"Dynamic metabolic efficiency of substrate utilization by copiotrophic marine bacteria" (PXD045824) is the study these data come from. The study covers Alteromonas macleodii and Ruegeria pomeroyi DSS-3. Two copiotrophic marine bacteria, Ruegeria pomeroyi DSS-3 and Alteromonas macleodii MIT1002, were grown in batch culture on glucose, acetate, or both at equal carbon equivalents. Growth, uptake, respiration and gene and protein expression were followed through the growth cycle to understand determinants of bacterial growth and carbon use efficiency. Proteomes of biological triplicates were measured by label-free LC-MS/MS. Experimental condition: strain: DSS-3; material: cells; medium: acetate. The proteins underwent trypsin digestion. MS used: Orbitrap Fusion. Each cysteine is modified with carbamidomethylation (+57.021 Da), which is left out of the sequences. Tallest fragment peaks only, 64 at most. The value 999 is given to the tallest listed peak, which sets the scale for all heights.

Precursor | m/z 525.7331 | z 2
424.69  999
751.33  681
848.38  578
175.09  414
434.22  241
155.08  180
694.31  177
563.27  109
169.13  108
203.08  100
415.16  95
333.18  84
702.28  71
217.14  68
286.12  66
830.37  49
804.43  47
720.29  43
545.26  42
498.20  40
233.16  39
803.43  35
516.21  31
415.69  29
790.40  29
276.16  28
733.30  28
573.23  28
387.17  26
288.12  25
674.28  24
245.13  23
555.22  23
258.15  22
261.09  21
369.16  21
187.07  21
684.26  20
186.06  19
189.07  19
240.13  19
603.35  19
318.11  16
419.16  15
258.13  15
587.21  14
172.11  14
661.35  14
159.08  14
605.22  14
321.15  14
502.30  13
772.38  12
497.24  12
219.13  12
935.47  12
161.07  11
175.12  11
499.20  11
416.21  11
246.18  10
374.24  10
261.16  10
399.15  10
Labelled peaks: 276.16 y2 +EK, 333.18 y3 +G, 434.22 y4 +T, 563.27 y5 +E, 694.31 y6 +M, 751.33 y7 +G, 848.38 y8 +P, 424.69 y8²⁺, 203.08 b2 +AM, 416.21 y4-H2O, 545.26 y5-H2O, 830.37 y8-H2O, 415.69 y8-H2O²⁺, 175.09 a2, 155.08 PG internal, 159.08 TG internal, 161.07 GM-CO internal, 187.07 GE internal, 189.07 GM internal, 261.09 ME internal, 286.12 MPG internal, 288.12 ETG internal, 318.11 GME internal, 415.16 PGME internal, 419.16 GMET internal, 516.21 PGMET internal, 573.23 PGMETG internal
Proposed peptides: {"AMPGMETGEK": "99%"}
Modified residues: none | Precursor error: -0.5 ppm | Intensity explained: 81%